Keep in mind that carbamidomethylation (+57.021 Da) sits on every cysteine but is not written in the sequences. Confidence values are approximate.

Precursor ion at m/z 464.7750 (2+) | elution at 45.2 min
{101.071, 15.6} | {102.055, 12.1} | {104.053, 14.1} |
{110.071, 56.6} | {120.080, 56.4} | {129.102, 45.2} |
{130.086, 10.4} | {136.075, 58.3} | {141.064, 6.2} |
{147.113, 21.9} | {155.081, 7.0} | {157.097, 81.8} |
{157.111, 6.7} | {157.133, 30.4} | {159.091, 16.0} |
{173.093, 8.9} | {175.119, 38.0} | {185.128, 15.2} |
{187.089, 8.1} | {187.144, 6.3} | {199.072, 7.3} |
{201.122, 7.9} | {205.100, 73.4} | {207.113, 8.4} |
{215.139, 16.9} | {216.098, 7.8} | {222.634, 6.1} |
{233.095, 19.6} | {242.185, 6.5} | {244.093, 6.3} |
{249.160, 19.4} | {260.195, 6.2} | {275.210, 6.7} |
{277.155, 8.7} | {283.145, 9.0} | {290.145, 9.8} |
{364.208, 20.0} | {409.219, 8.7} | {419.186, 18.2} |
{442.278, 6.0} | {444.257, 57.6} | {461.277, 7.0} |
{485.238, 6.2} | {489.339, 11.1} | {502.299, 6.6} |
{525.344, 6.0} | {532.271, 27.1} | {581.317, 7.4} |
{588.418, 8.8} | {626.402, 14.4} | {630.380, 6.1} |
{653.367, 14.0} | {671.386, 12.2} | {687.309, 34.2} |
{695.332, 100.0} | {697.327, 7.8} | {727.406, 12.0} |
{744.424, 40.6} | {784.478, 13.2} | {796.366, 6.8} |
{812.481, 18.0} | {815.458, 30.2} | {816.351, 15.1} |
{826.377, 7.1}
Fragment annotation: imm Q = 101.071; imm E = 102.055; y1-H2O = 129.102; y1-NH3 = 130.086; y1 = 147.113; a2 = 157.133; b2 = 185.128; y2-H2O = 242.185; y2 = 260.195; b4-H2O = 409.219; y5 = 630.380; y6-NH3 = 727.406; y6 = 744.424; y7 = 815.458
Ranking:
- LANQELLK	very high
PTMs: none
Chemical formula: C41H73N11O13
Calculated mass: 927.5389 Da
Matched intensity: 21%
Cleavages seen: 5 of 7
Measured neutral mass: 927.535 Da
Probably mixed in: TMYLEDR, charge 2, m/z 464.21; its peaks: y1 = 175.119; b2 = 233.095; y2 = 290.145; y3 = 419.186; y4 = 532.271; y5 = 695.332; y6 = 826.377

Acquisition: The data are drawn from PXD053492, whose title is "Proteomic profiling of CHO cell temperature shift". The biological source of the sample is Cricetulus griseus. Experimental condition: strain: CHO-K1 (monoclonal antibody producing); material: cells; medium: SFM-II; treatment: 37 °C (no shift). Protein digestion was performed with trypsin. Fragmentation was carried out by HCD, with Orbitrap Eclipse as the instrument.